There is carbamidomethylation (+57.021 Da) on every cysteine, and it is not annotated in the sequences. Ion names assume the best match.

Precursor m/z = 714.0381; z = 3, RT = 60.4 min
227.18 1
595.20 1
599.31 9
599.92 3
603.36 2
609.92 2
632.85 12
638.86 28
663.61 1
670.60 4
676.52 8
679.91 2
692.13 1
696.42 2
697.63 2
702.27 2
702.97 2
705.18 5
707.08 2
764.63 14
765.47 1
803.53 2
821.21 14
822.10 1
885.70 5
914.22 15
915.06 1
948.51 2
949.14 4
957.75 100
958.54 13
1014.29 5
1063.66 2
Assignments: y11++ 599.31, y14++ 764.63, y15++ 821.21, y16++ 885.70, y17++ 914.22, y17+++ 609.92, y18++ 957.75, y18+++ 638.86, y19++ 1014.29, y19+++ 676.52, y18-H2O+++ 632.85
Top hit: ILSGELDSQTGHVSLGKNER
Posterior probability: 99%
Next best: -
Calculated mass: 2139.0920 Da
Intensity explained: 79%
Backbone bonds with an ion: 7 of 19
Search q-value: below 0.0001
From protein: ABC transporter ATP-binding protein (NWMN_1303, A0A0H3KCP0)
Species: Staphylococcus aureus

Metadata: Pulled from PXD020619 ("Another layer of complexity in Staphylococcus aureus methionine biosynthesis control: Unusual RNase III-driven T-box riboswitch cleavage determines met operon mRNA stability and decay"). The sample was prepared from Staphylococcus aureus subsp. aureus str. Newman. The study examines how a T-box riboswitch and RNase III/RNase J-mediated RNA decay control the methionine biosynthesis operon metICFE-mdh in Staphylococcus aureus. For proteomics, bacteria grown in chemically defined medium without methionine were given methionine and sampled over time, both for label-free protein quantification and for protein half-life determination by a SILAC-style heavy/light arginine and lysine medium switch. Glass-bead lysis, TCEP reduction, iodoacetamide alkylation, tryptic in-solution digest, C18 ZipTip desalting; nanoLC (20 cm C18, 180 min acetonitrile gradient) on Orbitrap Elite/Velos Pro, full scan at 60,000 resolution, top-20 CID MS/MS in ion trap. Enzymatic digestion was performed using trypsin. The experiment used CID for fragmentation. MS2 resolution: low (0.5 m/z tolerance).